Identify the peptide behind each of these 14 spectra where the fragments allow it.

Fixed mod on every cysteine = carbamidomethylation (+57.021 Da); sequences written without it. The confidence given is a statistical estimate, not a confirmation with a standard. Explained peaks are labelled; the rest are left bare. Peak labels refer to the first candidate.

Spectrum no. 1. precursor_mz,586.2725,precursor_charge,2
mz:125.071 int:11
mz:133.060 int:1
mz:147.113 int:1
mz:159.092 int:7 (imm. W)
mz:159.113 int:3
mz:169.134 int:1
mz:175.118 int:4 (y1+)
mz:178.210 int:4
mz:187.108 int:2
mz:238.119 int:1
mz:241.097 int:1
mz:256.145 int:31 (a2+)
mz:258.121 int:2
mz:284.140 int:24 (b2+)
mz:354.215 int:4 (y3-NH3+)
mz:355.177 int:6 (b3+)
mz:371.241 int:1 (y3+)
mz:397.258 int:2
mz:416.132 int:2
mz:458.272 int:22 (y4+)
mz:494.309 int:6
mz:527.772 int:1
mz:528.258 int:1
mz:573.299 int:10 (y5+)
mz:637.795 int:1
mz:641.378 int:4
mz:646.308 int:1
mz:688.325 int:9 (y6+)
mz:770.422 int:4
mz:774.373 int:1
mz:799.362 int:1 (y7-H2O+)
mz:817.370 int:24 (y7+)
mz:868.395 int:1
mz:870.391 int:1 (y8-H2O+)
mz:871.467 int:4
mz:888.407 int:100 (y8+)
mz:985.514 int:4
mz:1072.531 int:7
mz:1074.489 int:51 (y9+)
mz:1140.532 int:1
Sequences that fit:
* PWAEDDSPVR | confident

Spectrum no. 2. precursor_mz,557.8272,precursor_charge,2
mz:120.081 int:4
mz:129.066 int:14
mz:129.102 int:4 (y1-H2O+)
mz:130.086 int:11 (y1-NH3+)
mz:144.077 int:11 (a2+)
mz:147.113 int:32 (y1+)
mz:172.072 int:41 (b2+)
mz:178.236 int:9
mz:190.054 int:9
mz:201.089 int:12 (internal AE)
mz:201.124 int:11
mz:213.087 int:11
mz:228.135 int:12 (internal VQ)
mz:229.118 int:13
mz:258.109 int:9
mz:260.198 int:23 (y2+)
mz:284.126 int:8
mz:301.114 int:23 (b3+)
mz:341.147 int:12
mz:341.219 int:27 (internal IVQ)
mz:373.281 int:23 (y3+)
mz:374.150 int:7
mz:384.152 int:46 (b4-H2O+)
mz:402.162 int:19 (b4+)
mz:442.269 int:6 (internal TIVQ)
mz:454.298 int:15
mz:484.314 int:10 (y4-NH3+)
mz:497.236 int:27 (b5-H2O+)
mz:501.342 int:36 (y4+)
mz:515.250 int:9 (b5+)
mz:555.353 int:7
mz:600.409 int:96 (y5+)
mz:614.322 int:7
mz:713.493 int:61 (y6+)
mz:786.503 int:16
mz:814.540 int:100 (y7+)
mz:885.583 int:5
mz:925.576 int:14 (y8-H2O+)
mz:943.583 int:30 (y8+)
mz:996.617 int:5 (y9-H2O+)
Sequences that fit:
* [Carbamyl]-GAETIVQLIK | probable

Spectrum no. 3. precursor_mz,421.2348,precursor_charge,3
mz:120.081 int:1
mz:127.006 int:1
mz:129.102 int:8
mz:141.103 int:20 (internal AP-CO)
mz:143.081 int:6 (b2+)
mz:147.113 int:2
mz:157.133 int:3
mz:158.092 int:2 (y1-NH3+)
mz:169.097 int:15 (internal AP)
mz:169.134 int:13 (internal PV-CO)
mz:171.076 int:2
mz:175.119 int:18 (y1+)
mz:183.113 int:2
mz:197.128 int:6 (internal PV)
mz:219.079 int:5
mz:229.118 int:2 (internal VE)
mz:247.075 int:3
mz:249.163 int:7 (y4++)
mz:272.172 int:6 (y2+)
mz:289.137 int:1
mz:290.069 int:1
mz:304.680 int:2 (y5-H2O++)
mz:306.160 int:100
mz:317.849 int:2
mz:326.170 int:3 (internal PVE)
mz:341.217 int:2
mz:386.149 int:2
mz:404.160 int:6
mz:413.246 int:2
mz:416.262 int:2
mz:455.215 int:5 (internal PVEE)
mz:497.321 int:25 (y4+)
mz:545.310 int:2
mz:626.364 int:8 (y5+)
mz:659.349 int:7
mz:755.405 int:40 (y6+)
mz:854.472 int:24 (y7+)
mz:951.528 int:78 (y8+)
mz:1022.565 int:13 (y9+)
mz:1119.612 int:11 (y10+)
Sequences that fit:
* AAPAPVEEPKPR | confident

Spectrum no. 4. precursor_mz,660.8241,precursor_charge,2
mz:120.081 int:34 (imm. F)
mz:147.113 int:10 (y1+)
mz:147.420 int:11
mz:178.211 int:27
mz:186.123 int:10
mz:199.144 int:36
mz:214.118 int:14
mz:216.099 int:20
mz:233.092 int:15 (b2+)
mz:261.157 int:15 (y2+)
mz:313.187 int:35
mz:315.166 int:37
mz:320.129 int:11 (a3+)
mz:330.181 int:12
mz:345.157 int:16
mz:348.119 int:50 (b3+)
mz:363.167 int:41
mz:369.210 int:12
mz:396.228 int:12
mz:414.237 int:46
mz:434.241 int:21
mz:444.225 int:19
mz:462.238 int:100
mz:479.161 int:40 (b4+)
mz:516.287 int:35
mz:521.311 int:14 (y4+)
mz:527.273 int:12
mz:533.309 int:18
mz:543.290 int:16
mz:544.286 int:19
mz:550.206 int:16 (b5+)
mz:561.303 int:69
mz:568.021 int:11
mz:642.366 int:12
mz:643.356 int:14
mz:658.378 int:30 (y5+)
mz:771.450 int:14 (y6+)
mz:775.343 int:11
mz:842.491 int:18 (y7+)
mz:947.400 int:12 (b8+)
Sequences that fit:
* [Formyl]-FGDMALHFLNK | probable

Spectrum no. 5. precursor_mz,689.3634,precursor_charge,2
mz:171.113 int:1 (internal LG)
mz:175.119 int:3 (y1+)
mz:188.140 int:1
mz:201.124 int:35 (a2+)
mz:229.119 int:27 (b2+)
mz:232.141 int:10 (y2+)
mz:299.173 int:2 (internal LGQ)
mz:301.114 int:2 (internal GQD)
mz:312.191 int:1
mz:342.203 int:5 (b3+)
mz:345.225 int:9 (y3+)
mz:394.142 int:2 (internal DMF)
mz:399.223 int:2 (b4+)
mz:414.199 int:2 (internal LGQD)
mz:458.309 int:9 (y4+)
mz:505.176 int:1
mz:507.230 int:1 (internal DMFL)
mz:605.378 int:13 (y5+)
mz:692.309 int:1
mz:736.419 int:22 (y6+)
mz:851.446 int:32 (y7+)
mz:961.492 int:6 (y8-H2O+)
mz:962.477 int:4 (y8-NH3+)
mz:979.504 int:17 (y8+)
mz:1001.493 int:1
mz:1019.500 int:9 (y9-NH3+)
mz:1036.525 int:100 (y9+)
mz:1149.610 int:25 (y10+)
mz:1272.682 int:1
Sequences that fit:
* DLLGQDMFLLGR | confident

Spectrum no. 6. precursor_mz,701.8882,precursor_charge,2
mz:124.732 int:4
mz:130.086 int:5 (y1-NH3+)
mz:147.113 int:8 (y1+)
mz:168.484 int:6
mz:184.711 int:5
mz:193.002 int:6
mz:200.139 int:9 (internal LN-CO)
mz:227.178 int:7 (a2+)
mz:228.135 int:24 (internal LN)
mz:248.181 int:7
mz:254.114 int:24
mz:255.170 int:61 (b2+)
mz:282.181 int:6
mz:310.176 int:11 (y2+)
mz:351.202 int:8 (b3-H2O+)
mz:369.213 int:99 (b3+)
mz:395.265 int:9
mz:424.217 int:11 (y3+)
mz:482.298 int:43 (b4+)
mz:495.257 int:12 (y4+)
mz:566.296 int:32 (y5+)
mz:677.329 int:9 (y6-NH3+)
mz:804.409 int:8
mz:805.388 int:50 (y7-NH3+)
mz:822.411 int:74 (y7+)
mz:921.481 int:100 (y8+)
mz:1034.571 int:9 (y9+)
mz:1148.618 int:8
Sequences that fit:
* [Formyl]-ILNLVQQAANYK | probable

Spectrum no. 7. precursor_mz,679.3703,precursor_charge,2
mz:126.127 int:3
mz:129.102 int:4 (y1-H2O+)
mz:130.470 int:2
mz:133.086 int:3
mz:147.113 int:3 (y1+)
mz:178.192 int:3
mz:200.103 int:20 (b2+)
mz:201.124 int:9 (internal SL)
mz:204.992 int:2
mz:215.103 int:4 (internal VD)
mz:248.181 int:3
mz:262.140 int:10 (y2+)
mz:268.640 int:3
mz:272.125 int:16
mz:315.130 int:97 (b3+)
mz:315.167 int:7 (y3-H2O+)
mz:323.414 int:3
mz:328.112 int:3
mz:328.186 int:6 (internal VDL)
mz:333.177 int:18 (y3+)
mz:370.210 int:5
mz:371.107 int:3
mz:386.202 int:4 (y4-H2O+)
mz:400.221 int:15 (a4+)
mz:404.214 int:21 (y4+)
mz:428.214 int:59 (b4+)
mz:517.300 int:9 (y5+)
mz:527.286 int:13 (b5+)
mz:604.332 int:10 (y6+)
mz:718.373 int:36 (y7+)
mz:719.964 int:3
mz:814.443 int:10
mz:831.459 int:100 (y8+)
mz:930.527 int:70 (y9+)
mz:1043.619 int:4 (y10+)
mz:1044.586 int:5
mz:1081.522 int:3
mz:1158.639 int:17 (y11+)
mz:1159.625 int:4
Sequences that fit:
* [Carbamyl]-GVDLVLNSLAADK | probable

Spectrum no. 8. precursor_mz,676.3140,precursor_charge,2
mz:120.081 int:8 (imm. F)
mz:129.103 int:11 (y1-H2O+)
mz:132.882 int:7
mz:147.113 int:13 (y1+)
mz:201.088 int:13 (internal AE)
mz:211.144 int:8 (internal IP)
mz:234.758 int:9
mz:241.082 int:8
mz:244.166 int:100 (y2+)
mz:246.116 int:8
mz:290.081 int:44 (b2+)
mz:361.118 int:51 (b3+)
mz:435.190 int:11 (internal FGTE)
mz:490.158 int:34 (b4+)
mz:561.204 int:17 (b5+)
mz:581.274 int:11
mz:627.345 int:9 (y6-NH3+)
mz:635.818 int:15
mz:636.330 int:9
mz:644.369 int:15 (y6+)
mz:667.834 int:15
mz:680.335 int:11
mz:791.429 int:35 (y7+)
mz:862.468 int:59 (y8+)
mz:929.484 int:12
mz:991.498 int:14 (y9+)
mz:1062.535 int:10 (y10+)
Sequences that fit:
* [Carbamyl]-DMAEAFGTEIPK | probable

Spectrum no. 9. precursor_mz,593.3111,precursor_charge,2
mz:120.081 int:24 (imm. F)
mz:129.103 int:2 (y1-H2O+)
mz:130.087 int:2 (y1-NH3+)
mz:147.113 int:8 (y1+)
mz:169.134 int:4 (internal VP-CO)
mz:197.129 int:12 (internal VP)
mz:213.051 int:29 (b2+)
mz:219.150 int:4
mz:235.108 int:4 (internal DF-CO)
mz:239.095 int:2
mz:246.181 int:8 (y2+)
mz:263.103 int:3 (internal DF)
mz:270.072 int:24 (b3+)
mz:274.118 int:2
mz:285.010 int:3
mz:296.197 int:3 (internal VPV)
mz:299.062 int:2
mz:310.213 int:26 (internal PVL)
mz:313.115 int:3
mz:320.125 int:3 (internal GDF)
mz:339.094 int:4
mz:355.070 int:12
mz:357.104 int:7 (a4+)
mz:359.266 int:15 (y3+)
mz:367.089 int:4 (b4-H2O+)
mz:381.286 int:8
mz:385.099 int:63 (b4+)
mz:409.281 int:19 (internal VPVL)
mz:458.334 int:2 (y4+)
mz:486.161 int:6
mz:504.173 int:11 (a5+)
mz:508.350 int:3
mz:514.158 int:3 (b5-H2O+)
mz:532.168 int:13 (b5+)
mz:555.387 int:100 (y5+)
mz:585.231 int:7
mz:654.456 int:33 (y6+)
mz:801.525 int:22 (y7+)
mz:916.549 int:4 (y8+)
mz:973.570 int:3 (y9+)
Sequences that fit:
* DN[Ammonia-loss]GDFVPVLVK | likely

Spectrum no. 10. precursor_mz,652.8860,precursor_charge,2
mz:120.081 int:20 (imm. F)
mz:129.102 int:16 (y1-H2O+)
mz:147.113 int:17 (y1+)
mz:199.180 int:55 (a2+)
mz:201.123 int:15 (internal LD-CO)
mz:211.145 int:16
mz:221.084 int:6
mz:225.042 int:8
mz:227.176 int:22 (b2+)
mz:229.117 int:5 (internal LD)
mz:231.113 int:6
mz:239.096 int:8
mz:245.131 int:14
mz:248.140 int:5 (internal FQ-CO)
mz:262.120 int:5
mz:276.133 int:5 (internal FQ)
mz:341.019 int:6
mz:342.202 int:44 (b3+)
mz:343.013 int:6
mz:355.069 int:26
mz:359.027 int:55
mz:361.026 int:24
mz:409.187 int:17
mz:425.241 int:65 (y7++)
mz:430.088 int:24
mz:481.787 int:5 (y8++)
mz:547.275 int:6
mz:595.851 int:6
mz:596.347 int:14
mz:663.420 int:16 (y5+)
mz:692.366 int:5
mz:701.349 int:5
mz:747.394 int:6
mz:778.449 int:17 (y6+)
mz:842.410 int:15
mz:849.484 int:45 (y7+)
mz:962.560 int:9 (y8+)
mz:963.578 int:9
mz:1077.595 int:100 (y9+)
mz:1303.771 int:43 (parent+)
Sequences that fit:
* LLDIADKFQLK picked at isotope +1 | confident

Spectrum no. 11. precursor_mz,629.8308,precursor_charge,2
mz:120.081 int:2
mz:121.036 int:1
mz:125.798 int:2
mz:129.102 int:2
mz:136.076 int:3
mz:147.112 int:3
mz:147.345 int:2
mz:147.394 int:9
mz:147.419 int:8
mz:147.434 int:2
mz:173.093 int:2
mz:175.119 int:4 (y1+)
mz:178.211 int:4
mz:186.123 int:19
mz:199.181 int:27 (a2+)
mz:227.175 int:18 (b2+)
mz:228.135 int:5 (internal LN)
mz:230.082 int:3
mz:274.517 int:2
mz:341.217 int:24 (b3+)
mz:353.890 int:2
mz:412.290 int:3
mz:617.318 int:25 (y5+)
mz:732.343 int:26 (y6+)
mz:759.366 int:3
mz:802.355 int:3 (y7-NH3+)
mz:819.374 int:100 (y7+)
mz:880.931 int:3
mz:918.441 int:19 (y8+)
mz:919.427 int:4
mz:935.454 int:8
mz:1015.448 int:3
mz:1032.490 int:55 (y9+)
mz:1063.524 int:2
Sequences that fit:
* LLNVSN[Deamidated]GAQWR | confident

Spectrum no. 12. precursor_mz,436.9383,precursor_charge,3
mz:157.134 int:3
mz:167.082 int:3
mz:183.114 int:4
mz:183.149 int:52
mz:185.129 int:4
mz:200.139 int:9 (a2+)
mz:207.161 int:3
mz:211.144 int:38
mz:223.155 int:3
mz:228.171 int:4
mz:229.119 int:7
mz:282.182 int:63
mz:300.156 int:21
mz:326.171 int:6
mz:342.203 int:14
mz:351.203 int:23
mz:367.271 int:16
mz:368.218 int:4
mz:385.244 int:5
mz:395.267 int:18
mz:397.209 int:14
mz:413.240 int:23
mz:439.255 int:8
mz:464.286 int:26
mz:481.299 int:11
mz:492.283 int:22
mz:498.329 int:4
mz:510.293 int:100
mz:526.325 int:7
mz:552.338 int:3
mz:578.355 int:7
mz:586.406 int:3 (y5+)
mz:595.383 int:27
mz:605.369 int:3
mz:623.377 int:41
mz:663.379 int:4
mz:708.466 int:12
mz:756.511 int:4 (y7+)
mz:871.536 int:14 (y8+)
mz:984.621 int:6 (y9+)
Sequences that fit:
* NLPLN[Deamidated]GIIGLRK | possible
* N[Deamidated]LPLNGIIGLRK | unlikely

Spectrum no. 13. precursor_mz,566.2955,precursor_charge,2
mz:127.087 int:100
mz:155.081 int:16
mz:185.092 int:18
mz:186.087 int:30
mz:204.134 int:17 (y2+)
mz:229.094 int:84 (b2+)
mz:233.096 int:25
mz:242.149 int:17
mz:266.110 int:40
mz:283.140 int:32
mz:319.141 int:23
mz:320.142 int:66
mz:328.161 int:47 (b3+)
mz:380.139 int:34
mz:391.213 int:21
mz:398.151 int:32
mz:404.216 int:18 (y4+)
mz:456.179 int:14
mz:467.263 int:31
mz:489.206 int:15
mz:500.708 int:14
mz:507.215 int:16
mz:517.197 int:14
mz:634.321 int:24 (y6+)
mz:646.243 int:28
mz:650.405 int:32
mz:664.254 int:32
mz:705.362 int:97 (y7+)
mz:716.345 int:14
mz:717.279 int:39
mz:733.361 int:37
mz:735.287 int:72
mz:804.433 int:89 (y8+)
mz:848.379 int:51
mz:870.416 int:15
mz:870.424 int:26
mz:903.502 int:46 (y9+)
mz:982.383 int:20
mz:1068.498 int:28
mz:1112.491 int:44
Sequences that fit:
* [Carbamyl]-GQVVAVMAEGK | probable

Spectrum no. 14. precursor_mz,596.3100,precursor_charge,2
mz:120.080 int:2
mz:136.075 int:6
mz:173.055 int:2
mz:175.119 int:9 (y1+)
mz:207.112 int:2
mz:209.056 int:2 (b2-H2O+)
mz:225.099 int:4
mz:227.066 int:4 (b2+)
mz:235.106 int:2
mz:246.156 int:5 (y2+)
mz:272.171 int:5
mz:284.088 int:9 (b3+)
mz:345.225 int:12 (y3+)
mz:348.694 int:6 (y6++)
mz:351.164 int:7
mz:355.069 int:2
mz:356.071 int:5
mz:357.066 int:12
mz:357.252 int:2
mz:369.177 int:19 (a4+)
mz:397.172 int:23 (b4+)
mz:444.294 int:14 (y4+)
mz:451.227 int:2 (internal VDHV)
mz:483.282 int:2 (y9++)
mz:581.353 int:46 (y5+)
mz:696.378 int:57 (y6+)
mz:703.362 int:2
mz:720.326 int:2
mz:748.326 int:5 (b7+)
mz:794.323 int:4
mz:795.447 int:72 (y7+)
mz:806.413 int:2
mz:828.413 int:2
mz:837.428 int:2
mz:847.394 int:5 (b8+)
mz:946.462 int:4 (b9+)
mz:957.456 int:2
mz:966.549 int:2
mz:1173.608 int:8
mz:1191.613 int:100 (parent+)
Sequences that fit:
* EN[Ammonia-loss]GIVDHVVAR | likely

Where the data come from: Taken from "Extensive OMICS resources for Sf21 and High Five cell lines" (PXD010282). The study's record names Spodoptera frugiperda and Trichoplusia ni. The digest was prepared with trypsin. Charge deconvolution was applied to those fragments whose charge was readable.